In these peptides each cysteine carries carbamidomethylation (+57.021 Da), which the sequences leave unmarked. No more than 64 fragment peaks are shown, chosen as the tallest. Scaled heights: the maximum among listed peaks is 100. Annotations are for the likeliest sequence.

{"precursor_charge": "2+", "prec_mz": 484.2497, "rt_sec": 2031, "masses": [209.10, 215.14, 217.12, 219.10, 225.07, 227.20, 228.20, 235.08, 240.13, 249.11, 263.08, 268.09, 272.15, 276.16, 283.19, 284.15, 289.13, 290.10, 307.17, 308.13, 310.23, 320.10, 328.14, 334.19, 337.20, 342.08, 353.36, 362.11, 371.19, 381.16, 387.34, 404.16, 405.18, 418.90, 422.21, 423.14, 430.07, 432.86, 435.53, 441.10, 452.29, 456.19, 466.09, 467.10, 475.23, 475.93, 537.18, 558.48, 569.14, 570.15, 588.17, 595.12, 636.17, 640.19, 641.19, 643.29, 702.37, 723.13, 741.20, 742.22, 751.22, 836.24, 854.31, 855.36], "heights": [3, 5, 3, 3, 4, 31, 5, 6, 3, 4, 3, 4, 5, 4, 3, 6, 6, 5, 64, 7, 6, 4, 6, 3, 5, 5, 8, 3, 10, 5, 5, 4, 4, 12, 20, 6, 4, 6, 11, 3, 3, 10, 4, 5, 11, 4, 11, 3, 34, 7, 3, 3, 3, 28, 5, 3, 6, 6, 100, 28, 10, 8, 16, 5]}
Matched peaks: b2-H2O = 209.10; b2 = 227.20; y2 = 307.17; b3-H2O = 310.23; b3 = 328.14; y6^2 or a4 = 371.19; b4-H2O = 381.16; y3-H2O = 404.16; y3 = 422.21; y3 M+1 = 423.14; p-H2O^2 = 475.23; y4 = 569.14; y4 M+1 = 570.15; y5 = 640.19; y5 M+1 = 641.19; b6-H2O = 643.29; y6 = 741.20; y6 M+1 = 742.22; y7-H2O = 836.24; y7 = 854.31; y7 M+1 = 855.36
Candidate sequences:
- LLTAFDCK (0.99)
PTMs: only the fixed ones
Calculated monoisotopic mass: 966.4845 Da
Matched intensity: 64%
Protein's organism: Bacillus subtilis
Neutral mass: 966.485 Da
Order taken from the database: C7-K8

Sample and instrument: The sample material stems from Bacillus subtilis subsp. subtilis NCIB 3610 = ATCC 6051 = DSM 10. The sample: strain: NCIB 3610; material: pellicle biofilm cells; time: 32 h. Digestion was done with trypsin. Peptide fragmentation: HCD. Low-resolution MS/MS; allow 0.5 m/z on fragment masses.